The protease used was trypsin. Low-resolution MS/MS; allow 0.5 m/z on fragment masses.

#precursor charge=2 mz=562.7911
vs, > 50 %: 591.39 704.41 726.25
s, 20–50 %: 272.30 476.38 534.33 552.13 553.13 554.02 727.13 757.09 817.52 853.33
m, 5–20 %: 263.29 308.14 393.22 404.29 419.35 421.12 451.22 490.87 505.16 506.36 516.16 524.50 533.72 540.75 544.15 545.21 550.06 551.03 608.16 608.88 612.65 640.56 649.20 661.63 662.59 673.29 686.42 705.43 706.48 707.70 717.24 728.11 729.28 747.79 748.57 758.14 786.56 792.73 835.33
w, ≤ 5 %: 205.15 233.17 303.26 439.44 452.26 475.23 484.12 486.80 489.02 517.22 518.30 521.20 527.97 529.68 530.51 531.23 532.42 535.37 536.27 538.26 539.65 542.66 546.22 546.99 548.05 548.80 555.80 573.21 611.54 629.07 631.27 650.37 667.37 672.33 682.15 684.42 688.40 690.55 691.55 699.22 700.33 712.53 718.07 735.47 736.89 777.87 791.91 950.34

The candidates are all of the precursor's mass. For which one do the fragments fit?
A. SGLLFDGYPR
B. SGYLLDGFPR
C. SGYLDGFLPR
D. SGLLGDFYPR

B, namely SGYLLDGFPR. Per candidate, the matched b and y ions number 6 for A, 14 for B, 10 for C and 5 for D.

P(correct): 99%
Annotated peaks:
y2 272.30
b3 308.14
a4 393.22
y3 419.35
b4 421.12
y4 476.38
y8++ 490.87
b5 534.33
b5 iso1 535.37
p-H2O++ 554.02
y5 591.39
b6 649.20
b6 iso1 650.37
y6-H2O 686.42
b7-H2O 688.40
y6 704.41
y6 iso1 705.43
y7 817.52
b8-H2O 835.33
b8 853.33